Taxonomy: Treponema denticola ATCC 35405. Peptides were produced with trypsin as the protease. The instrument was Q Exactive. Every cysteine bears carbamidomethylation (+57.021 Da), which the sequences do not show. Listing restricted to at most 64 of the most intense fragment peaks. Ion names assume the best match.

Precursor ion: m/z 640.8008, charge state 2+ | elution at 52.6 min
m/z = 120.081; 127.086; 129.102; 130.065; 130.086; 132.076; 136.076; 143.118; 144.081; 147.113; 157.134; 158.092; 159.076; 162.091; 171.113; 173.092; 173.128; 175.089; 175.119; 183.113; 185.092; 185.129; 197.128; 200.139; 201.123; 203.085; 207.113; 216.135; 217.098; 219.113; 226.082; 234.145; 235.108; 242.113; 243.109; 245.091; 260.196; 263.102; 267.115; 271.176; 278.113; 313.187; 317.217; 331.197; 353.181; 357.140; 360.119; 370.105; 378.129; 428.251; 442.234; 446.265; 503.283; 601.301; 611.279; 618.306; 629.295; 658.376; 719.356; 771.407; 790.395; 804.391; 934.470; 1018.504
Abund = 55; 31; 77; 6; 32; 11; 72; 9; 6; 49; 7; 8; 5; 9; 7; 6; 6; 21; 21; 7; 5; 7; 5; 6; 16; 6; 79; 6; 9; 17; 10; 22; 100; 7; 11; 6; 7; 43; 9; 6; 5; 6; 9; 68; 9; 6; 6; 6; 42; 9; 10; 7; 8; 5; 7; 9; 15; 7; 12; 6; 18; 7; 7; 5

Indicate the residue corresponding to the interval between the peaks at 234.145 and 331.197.
Between the peaks lies a gap of 97.052, matching proline (P), for which the residue mass is 97.053.

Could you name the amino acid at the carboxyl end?
K, lysine.

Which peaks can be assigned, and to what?
147.113: y1 +K
234.145: y2 +S
331.197: y3 +P
618.306: y6 +SAE
719.356: y7 +T
790.395: y8 +A
1018.504: y10 +DI
263.102: b2 +DF
378.129: b3 +D
129.102: y1-H2O
130.086: y1-NH3
216.135: y2-H2O
313.187: y3-H2O
442.234: y4-H2O
245.091: b2-H2O
360.119: b3-H2O
235.108: a2
157.134: IA-CO internal
159.076: SA internal
173.092: AT internal
185.092: PS internal
185.129: IA internal
120.081: imm. F

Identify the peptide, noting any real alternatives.
DFDIATSAEPSK
Posterior probability: 90%

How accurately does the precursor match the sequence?
Expected m/z 640.8039; deviation -4.8 ppm.